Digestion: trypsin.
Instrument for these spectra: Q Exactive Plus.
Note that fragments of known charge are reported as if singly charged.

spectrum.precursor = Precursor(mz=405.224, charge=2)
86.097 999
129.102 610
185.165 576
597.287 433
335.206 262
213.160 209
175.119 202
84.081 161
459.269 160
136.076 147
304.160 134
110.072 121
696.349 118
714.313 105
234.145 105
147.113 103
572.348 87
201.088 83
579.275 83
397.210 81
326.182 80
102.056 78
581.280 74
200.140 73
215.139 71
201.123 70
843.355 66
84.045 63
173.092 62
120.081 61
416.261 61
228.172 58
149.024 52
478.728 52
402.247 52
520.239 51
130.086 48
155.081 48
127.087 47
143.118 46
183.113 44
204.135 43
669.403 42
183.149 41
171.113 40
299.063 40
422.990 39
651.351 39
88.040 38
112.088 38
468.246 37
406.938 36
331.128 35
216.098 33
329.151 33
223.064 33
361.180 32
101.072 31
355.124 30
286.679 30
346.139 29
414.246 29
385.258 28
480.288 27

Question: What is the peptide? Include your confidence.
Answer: LVEAYSK [almost certain, 99%]

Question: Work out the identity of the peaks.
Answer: 86.10 -> imm L/I, 129.10 -> y1-H2O, 185.17 -> a2, 597.29 -> y5, 213.16 -> b2, 84.08 -> imm K-NH3, 136.08 -> imm Y, 696.35 -> y6, 234.15 -> y2, 147.11 -> y1, 201.09 -> internal EA, 579.28 -> y5-H2O, 397.21 -> y3, 102.06 -> imm E, 84.05 -> imm E-H2O, 173.09 -> internal EA-CO, 130.09 -> y1-NH3, 468.25 -> y4

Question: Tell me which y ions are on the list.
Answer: y1, y2, y3, y4, y5 and y6.